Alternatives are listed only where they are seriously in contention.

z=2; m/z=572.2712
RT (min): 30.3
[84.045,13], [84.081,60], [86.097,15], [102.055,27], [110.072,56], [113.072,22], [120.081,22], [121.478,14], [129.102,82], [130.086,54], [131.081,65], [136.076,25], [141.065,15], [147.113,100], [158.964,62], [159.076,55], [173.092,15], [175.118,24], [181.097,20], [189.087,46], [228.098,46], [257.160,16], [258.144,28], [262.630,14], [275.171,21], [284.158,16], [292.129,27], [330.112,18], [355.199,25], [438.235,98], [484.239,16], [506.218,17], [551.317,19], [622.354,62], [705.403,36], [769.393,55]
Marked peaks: y1 147.11 | y2 275.17 | y3 438.24 | y4 551.32 | y5 622.35 | y6 769.39 | b2 159.08 | y1-H2O 129.10 | y1-NH3 130.09 | y2-H2O 257.16 | y2-NH3 258.14 | b2-H2O 141.07 | b3-H2O 228.10 | a2 131.08 | internal-YQ 292.13 | E-H2O immonium 84.05 | K-NH3 immonium 84.08 | L/I immonium 86.10 | E immonium 102.06 | Y immonium 136.08
Peptide call: ASSEM(ox)ALYQK
ID confidence: 99%
Other candidates: n/a
Modified residues: oxidation on M5; Monoisotopic mass: 1142.5278 Da; Error: +0.1 ppm; Matched intensity: 68%; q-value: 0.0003; Protein match: Mitochondrial inner membrane protein OXA1L (OXA1L, Q15070)

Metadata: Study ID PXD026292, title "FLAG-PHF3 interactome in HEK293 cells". The sample originates from Homo sapiens. Sample details: strain: HEK293T; material: cells (anti-FLAG immunoprecipitate); treatment: empty vector control; time: 48 h after transfection; extract: glycine eluate, trypsin digest. Protease used: trypsin. Mass spectrometer Q Exactive, fragmentation HCD.